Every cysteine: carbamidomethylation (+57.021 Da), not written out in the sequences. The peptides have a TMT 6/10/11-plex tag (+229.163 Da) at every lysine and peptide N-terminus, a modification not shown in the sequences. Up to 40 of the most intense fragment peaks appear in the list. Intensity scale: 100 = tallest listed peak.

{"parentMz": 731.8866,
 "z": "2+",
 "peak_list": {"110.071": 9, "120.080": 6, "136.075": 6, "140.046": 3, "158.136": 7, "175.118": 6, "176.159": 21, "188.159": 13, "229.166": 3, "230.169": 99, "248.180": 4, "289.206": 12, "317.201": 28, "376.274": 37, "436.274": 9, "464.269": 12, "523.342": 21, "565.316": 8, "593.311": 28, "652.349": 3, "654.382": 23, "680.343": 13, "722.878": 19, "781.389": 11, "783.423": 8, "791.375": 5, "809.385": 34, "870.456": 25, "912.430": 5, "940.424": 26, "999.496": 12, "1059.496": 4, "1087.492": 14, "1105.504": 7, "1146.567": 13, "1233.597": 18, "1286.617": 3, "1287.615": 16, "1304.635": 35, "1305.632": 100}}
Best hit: SFESEMFK (99%)
Formula: C61[13C]8H105N11[15N]2O19S
Monoisotopic mass: 1461.7579 Da
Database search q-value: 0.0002
Protein match: Matrin-type domain-containing protein (NEMVEDRAFT_v1g238693, A7RJ77)
Position in protein: 453-460
Species: Nematostella vectensis
Precursor neutral mass: 1461.759 Da
Order not fixed by the main ion series: none
Matched peaks:
376.274,y1
523.342,y2
654.382,y3
783.423,y4
870.456,y5
999.496,y6
1146.567,y7
317.201,b1
464.269,b2
593.311,b3
680.343,b4
809.385,b5
940.424,b6
1087.492,b7
791.375,b5-H2O
289.206,a1
436.274,a2
565.316,a3
652.349,a4
781.389,a5
912.430,a6
1059.496,a7
722.878,parent-H2O^2
120.080,imm F
230.169,tag ion

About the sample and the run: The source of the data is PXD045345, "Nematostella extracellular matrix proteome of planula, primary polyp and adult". The sample originates from Nematostella vectensis. Proteins were digested with trypsin. Acquisition instrument: Q Exactive.